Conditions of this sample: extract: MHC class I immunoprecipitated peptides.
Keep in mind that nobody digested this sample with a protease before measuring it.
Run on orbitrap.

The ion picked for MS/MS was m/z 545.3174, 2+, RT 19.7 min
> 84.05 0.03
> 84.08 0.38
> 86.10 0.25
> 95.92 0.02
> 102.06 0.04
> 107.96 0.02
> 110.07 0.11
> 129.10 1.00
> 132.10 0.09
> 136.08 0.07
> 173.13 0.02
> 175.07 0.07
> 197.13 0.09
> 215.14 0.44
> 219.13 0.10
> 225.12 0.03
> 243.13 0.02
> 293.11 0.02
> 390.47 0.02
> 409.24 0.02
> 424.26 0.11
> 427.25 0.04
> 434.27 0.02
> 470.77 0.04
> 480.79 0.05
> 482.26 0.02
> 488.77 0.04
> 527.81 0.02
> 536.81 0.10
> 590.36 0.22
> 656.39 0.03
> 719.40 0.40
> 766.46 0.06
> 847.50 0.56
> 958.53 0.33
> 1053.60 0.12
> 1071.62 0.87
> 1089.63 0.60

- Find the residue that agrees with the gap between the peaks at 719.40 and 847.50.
  The distance between the peaks is 128.10, which fits the residue mass of lysine (K), 128.09.

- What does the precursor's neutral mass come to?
  1088.620 Da; that is (m/z − 1.00728) times 2.

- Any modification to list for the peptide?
  None to report.

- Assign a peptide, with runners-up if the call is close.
  ELKERKSSL (99%)

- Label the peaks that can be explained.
  parent 1089.63
y7 847.50
a2 215.14
y6 719.40
Imm-K-NH3 84.08
b8 958.53
Imm-L/I 86.10
y5 590.36
y7^2+ 424.26
y2 219.13
y1 132.10
SS internal 175.07
b6-H2O 766.46
y8^2+ 480.79
a1 102.06
b8-H2O^2+ 470.77
b7-H2O^2+ 427.25
b5 656.39
Imm-E-H2O 84.05
b2-H2O 225.12
b4-H2O 482.26
b2 243.13
y4 434.27

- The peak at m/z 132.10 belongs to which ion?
  The peak at m/z 132.10 belongs to y1, i.e. the last residue (L), charge 1+.

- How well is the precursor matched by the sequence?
  The error is +1.2 ppm relative to the theoretical m/z of 545.3168.